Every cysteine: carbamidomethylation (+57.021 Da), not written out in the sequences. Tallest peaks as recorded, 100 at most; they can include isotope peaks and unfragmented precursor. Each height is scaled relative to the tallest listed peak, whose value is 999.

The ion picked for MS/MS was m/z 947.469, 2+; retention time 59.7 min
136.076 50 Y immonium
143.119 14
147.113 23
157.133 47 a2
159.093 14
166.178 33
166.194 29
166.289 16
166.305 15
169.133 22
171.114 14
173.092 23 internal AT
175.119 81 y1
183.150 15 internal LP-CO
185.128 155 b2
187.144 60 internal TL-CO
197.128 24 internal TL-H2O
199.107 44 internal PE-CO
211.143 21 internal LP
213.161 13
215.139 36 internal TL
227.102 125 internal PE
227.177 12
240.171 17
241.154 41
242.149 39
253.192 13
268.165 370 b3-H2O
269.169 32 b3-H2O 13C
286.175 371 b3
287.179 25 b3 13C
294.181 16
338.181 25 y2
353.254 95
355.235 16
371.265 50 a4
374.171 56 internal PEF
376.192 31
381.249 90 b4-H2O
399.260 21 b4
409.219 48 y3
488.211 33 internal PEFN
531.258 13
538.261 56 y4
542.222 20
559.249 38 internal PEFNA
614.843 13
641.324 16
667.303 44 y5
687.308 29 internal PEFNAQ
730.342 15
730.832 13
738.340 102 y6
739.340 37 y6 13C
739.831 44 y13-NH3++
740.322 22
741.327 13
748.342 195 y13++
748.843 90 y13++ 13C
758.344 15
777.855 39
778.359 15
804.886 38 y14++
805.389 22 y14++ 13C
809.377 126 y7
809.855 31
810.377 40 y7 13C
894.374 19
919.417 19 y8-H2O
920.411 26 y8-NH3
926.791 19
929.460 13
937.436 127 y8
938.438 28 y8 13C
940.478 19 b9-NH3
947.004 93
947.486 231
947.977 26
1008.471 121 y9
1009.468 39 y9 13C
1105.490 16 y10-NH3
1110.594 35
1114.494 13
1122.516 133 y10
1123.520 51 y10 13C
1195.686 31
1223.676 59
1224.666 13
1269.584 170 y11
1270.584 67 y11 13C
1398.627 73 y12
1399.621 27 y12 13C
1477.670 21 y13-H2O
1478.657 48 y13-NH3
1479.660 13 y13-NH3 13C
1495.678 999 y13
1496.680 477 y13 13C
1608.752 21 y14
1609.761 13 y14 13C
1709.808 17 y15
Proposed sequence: LATLPEFNAQAAEEAYR, probability 0.99
PTMs: none; Formula: C84H128N22O28; Theoretical neutral mass: 1892.9268 Da; Intensity explained: 81%; Bonds covered: 15 of 16; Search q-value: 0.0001; From protein: Glutamate--tRNA ligase (gltX, Q2RJE3); Taxon: Moorella thermoacetica

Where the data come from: The sample was sourced from Moorella thermoacetica ATCC 39073. Enzyme used for proteolysis: trypsin. Recorded with HCD fragmentation (instrument: Exactive Plus).